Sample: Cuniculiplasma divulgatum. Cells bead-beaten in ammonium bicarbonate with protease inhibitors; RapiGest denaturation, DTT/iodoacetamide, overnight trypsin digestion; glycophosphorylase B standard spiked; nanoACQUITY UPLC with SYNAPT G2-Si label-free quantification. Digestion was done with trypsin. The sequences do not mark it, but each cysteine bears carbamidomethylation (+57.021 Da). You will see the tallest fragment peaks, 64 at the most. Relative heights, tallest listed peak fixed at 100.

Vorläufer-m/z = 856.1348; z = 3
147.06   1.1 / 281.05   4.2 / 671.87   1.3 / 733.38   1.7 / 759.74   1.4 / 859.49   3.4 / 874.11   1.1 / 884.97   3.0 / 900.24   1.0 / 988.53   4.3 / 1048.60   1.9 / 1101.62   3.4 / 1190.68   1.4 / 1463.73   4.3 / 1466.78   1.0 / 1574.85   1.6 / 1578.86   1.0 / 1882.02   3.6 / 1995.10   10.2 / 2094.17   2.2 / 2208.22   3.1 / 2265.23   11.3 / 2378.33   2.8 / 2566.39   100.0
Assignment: STLGNVLIGHPNYVIEGGSIILDGK, probability 0.90
Modified residues: none; Monoisotopic mass: 2565.3803 Da; Matched intensity: 88%; Species: Cuniculiplasma divulgatum; Measured neutral mass: 2565.383 Da
Fragment annotation:
y9 859.49
y17 2+ 884.97
y10 988.53
y11 1101.62
y15 1574.85
b15 1578.86
y18 1882.02
y19 1995.10
y20 2094.17
y21 2208.22
y22 2265.23
y23 2378.33
parent 2566.39